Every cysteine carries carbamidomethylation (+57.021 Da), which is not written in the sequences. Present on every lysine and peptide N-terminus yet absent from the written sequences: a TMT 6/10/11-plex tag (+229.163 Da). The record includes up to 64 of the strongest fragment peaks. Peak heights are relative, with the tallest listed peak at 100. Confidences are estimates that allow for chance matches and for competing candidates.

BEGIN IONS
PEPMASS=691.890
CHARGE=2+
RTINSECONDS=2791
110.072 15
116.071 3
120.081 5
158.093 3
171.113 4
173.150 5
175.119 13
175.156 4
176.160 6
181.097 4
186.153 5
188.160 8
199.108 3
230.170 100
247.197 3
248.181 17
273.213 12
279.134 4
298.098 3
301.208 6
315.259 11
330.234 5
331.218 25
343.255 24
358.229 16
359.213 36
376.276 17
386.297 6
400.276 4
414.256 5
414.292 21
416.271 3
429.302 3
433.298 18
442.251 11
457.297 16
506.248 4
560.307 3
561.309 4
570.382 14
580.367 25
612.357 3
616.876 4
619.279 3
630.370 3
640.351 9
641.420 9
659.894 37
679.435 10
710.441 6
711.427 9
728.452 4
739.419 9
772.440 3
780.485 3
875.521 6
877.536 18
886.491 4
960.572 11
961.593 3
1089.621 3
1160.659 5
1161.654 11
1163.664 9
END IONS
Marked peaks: 120.081 is Imm-F, 230.170 is tag ion, 331.218 is a1, 359.213 is b1, 376.276 is y1, 416.271 is y2-NH3, 433.298 is y2, 442.251 is b2-CH4SO, 506.248 is b2, 580.367 is y3, 640.351 is b4-CH4SO, 659.894 is precursor-CH4SO 2+, 679.435 is y4, 739.419 is b5-CH4SO, 780.485 is y5, 877.536 is y6, 886.491 is b6-CH4SO, 960.572 is y7-CH4SO
Match: EM[+15.9949]PTVFGK (prob. 0.90)
PTMs: oxidation on M2 | Formula: C57[13C]8H105N11[15N]2O17S | Backbone bonds with an ion: 7 of 7 | Neutral mass: 1381.765 Da | Order taken from the database: none

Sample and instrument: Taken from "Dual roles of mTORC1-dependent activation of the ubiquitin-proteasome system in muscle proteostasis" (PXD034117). The sample was obtained from Mus musculus. The sample: material: skeletal muscle. The digestion used trypsin. Acquisition instrument: Q Exactive HF.